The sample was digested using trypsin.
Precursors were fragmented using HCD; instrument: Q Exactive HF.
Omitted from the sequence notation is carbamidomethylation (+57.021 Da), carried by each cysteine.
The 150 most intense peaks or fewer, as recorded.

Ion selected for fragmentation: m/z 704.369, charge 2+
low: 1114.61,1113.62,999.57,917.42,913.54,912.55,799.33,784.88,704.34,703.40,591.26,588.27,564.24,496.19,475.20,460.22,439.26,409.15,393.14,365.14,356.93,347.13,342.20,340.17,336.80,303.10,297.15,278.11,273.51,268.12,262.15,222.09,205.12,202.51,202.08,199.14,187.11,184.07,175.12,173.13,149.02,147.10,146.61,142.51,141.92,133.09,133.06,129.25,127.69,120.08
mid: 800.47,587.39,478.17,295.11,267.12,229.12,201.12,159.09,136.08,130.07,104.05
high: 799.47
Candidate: MYNSIPDLLVSR
Match probability: 0.99
Modified residues: none
Formula: C62H102N16O19S
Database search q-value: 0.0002
Precursor neutral mass: 1406.723 Da
Termini: one end was not made by the enzyme
Order not fixed by the main ion series: M1-Y2, P6-D7, L8-V10
Labelled peaks: 104.05 [imm. M] | 136.08 [imm. Y] | 173.13 [int(SI-CO)] | 175.12 [y1] | 184.07 [int(NS-H2O)] | 187.11 [int(VS)] | 201.12 [int(SI)] | 202.08 [int(NS)] | 229.12 [int(DL)] | 262.15 [y2] | 267.12 [a2] | 268.12 [a2 isotope] | 278.11 [int(YN)] | 295.11 [b2] | 342.20 [int(DLL)] | 347.13 [int(YNS-H2O)] | 365.14 [int(YNS)] | 409.15 [b3] | 439.26 [int(IPDL)] | 478.17 [b4-H2O] | 496.19 [b4] | 587.39 [y5] | 591.26 [b5-H2O] | 799.47 [y7] | 800.47 [y7 isotope] | 912.55 [y8] | 1113.62 [y10]